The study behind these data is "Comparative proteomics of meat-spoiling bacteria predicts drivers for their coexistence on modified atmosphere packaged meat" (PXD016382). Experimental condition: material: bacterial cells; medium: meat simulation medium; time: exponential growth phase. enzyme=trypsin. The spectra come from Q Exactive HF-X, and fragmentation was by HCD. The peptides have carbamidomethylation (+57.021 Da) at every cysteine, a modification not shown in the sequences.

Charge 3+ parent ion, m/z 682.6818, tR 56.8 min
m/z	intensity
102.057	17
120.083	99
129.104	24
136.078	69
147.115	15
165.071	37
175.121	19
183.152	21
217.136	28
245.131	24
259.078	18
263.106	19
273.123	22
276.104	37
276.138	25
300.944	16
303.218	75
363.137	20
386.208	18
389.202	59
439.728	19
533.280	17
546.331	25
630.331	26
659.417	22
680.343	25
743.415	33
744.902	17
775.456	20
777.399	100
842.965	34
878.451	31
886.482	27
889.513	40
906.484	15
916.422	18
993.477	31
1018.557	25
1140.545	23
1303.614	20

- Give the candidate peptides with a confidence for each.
  FPISNAIYFDTPFDDKR, 0.99

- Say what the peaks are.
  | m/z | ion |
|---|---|
| 120.083 | imm F |
| 136.078 | imm Y |
| 175.121 | y1 |
| 217.136 | a2 |
| 245.131 | b2 |
| 263.106 | FD internal |
| 273.123 | SNA internal |
| 303.218 | y2 |
| 386.208 | ISNA internal |
| 389.202 | y6^2 |
| 439.728 | y7^2 |
| 630.331 | b6 |
| 680.343 | y5 |
| 743.415 | b7 |
| 777.399 | y6 |
| 878.451 | y7 |
| 906.484 | b8 |
| 993.477 | y8 |
| 1140.545 | y9 |
| 1303.614 | y10 |
Probable co-eluting peptide: M[+15.9949]QSPVLDELETEIGDKVK (3+, m/z 683.02): y1 147.115, b2 276.104, b3 363.137, y5 546.331, y6 659.417, y8 889.513, b8 916.422, y9 1018.557